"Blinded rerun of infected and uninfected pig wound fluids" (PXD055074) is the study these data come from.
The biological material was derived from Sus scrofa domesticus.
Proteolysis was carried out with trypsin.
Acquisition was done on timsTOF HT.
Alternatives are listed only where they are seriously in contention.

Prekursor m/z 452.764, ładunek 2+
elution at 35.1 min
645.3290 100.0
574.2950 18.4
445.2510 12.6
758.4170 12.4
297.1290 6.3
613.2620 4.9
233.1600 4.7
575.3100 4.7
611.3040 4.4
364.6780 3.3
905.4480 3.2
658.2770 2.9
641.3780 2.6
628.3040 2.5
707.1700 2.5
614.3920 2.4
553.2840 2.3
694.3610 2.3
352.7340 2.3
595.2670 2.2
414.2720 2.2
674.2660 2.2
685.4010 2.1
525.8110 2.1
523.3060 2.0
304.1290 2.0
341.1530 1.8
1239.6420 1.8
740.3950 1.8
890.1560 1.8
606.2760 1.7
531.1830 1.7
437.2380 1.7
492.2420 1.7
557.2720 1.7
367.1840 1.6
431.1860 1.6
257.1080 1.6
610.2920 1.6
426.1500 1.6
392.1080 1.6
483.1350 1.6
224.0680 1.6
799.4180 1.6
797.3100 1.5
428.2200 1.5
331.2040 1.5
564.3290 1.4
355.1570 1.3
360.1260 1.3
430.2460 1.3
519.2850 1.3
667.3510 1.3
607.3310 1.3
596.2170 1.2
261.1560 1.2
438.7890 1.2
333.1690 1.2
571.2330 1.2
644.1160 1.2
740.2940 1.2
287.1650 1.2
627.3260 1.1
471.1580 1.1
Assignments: 287.17 [b3 +GKT] | 574.30 [b5 +TW] | 645.33 [b6 +A] | 758.42 [b7 +I] | 557.27 [b5-17] | 627.33 [b6-18] | 628.30 [b6-17] | 740.40 [b7-18]
Peptide: GKTTWAIK (highly likely)
Elemental formula: C42H69N11O11 | Theoretical neutral mass: 903.5178 Da | Cleavages seen: 4 of 7 | Precursor neutral mass: 903.513 Da